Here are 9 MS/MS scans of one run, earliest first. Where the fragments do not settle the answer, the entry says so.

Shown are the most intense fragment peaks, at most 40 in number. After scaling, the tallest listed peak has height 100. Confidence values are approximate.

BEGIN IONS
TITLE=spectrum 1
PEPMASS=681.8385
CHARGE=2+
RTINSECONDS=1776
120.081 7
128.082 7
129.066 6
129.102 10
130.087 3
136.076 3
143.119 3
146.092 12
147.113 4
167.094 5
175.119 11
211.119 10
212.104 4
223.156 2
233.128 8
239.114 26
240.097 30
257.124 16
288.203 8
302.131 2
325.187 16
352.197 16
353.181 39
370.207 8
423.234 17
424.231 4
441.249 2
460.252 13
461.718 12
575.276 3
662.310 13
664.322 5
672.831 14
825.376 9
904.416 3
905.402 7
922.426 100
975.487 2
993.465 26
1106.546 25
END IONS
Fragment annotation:
ion	m/z
y1 +R	175.119
y2 +L	288.203
y3 +D(cam)	460.252
y4 +D	575.276
y5 +S	662.310
y6 +Y	825.376
y7 +P	922.426
y7^2	461.718
y8 +A	993.465
y9 +L	1106.546
b2 +QQ	257.124
b3 +L	370.207
b4 +A	441.249
y7-H2O	904.416
y7-NH3	905.402
b2-H2O	239.114
b2-NH3	240.097
b3-H2O	352.197
b3-NH3	353.181
b4-H2O	423.234
prec-H2O^2	672.831
immonium Y	136.076
Peptide: QQLAPYSDD(cam)LR - 0.75

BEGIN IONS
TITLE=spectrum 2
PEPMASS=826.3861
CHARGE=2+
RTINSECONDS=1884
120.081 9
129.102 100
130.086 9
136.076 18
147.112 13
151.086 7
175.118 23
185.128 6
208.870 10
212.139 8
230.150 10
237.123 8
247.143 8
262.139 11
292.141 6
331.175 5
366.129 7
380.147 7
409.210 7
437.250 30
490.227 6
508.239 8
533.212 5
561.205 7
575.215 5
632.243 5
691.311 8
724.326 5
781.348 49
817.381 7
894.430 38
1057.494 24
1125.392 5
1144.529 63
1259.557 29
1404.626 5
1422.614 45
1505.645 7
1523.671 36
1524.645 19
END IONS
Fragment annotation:
ion	m/z
y1 +R	175.118
y3 +YV	437.250
y5 +D(cam)D	724.326
y6 +G	781.348
y7 +L	894.430
y8 +Y	1057.494
y9 +S	1144.529
y10 +D	1259.557
y11 +Y	1422.614
y12 +T	1523.671
b2 +KT	230.150
b4 +YD	508.239
y12-H2O	1505.645
b2-H2O	212.139
b4-H2O	490.227
prec-H2O^2	817.381
int(YDS)	366.129
int(TYD)	380.147
immonium Y	136.076
Peptide: KTYDSYLGD(cam)DYVR - 0.40; KTYDSYLGDD(cam)YVR - 0.35

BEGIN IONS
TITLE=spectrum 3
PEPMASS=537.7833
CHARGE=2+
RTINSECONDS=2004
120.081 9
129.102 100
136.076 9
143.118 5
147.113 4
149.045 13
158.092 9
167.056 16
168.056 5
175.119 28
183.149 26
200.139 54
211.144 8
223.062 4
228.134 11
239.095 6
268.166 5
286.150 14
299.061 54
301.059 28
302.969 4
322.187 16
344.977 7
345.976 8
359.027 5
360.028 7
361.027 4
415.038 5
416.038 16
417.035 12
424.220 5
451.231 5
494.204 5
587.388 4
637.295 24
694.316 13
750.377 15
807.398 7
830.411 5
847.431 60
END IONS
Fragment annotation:
ion	m/z
y1 +R	175.119
y2 +F	322.187
y3 +E	451.231
y5 +GE	637.295
y6 +L	750.377
y7 +P	847.431
y7^2	424.220
b2 +(cam)-VA	228.134
y1-NH3	158.092
y7-NH3	830.411
a1	129.102
a2	200.139
int(PL-CO)	183.149
int(PL)	211.144
int(PLG)	268.166
immonium F	120.081
Peptide: (cam)-VAPLGEEFR - 0.70

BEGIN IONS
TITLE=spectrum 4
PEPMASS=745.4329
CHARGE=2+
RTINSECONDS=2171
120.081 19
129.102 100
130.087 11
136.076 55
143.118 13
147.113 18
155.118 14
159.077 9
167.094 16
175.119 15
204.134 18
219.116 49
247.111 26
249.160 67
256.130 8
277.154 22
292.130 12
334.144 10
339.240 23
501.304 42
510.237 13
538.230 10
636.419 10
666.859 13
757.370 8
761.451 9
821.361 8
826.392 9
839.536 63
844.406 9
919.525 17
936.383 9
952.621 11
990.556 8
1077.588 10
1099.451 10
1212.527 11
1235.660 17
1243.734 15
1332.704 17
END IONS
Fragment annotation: nothing assigned
Peptide: no reliable match

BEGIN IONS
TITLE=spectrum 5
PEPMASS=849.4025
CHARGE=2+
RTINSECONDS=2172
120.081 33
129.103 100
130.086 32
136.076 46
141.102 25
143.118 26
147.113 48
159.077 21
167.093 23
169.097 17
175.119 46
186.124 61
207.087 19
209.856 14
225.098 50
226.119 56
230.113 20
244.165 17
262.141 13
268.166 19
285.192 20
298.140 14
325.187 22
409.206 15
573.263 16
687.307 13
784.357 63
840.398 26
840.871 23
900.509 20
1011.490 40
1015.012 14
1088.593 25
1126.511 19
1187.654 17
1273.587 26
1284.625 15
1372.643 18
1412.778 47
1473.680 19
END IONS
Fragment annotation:
ion	m/z
y1 +R	175.119
y4 +PED(cam)	573.263
y6 +PN	784.357
y9 +DNL	1126.511
y10 +F	1273.587
y11 +V	1372.643
y12 +T	1473.680
b2 +HS	225.098
b6	687.307
b9 +NLP	1011.490
b2-H2O	207.087
prec-H2O^2	840.398
int(NLP)	325.187
immonium F	120.081
Peptide: HSTVFDNLPNPED(cam)R - 0.40; HSTVFDNLPNPE(cam)DR - 0.30

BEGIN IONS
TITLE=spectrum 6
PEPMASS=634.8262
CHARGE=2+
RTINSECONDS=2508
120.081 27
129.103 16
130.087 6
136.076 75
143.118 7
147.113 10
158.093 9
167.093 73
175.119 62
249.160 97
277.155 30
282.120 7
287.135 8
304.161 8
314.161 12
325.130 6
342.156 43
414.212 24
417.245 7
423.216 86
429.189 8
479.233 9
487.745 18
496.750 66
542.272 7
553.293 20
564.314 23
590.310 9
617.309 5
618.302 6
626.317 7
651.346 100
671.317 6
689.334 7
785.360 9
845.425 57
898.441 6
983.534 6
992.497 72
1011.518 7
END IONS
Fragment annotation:
ion	m/z
y1 +R	175.119
y2 +E	304.161
y3 +I	417.245
y4 +F	564.314
y5 +S	651.346
y6 +H(cam)	845.425
y6^2	423.216
y7 +F	992.497
y7^2	496.750
y8^2 +I	553.293
b2 +YI	277.155
b4 +FH(cam)	618.302
y1-NH3	158.093
y2-NH3	287.135
y6-H2O^2	414.212
y7-H2O^2	487.745
a2	249.160
a4	590.310
prec-NH3^2	626.317
int(H(cam)S)	282.120
int(FH(cam)-CO)	314.161
int(FH(cam))	342.156
int(FH(cam)S)	429.189
int(IFH(cam)S)	542.272
immonium F	120.081
immonium Y	136.076
Peptide: YIFH(cam)SFIER - 0.90
Bond coverage: 8 of 8; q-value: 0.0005; Source protein: Inter-alpha-trypsin inhibitor heavy chain H4 (ITIH4, Q3T052); Residues the ladder does not order: none

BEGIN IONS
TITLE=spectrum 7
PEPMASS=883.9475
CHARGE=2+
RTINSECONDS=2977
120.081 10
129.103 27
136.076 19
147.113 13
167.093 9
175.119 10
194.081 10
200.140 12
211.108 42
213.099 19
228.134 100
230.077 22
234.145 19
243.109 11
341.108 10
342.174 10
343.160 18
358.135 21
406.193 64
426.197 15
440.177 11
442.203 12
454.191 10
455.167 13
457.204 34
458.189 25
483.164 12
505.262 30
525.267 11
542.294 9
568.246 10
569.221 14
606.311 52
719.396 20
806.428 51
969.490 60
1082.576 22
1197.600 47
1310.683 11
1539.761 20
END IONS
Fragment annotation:
ion	m/z
y1 +K	147.113
y2 +S	234.145
y3 +D(cam)	406.193
y4 +V	505.262
y5 +T	606.311
y6 +L	719.396
y7 +S	806.428
y8 +Y	969.490
y9 +I	1082.576
y10 +D	1197.600
y11 +I	1310.683
y13 +ND	1539.761
b2 +VQ	228.134
b3 +N	342.174
b4 +D	457.204
y1-H2O	129.103
b2-NH3	211.108
b4-NH3	440.177
a2	200.140
int(ND)	230.077
int(QN)	243.109
int(NDI)	343.160
int(QND)	358.135
int(NDID)	458.189
immonium Y	136.076
Peptide: VQNDIDIYSLTVD(cam)SK - 0.90
Bond coverage: 13 of 14; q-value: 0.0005; Source protein: Inter-alpha-trypsin inhibitor heavy chain H4 (ITIH4, Q3T052); Residues the ladder does not order: V1-Q2

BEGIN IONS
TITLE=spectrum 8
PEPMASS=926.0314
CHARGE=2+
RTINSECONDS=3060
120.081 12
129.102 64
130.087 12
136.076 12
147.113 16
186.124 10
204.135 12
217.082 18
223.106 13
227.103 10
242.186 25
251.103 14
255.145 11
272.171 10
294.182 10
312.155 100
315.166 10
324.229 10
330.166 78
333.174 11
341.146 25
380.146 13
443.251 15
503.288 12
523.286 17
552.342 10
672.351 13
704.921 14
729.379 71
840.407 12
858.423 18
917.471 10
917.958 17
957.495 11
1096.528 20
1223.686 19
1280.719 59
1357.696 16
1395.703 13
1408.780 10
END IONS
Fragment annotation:
ion	m/z
y1 +K	147.113
y2 +E(cam)	333.174
y4 +GL	503.288
y6 +PE	729.379
y7 +E	858.423
y8 +V	957.495
y11 +PLL	1280.719
b2 +DT	217.082
b3 +I	330.166
b4 +I	443.251
y1-H2O	129.102
y1-NH3	130.087
y2-H2O	315.166
y7-H2O	840.407
b3-H2O	312.155
int(EP)	227.103
int(IK)	242.186
int(PLL)	324.229
int(PLLVE)	552.342
Peptide: DTIIKPLLVEPEGLE(cam)K - 0.75

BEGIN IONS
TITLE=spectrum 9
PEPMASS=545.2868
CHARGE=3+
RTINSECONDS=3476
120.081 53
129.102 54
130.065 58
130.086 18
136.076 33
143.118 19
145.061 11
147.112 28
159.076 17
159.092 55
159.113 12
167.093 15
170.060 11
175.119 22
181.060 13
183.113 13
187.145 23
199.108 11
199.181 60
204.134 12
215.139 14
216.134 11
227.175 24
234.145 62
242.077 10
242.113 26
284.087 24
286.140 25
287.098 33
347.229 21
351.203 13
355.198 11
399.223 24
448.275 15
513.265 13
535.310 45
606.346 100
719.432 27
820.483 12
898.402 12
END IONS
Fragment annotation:
ion	m/z
y1 +K	147.112
y2 +S	234.145
y3 +L	347.229
y4 +T	448.275
y5 +S	535.310
y6 +A	606.346
y7 +L	719.432
y8 +T	820.483
b2 +LL	227.175
b3 +D(cam)	399.223
b4 +N	513.265
y1-H2O	129.102
y1-NH3	130.086
y2-H2O	216.134
b7-NH3	898.402
a2	199.181
int(AS)	159.076
int(TL-CO)	187.145
int(TL)	215.139
int(LD(cam))	286.140
int(D(cam)N)	287.098
immonium W	159.092
Peptide: LLD(cam)NWDTLASTLSK - 0.60; (cam)-LLDNWDTLASTLSK - 0.15

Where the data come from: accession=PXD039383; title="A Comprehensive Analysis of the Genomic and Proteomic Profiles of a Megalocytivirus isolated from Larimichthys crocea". Material from Megalocytivirus sp. was analysed. Genome sequencing and label-free proteomics of a megalocytivirus strain isolated from large yellow croaker, aimed at cataloguing the viral proteins. One run analyses the supernatant of virus-infected MFF-1 cells and one analyses sucrose-gradient purified virions. Lysis in urea/SDS buffer, reduction with DTT, alkylation with iodoacetamide, acetone precipitation, trypsin digestion, C18 desalting; nanoLC C18 with Q Exactive HF, data-dependent acquisition, m/z 350-1500. The sample was digested using trypsin. Precursors were fragmented using HCD; instrument: Q Exactive HF.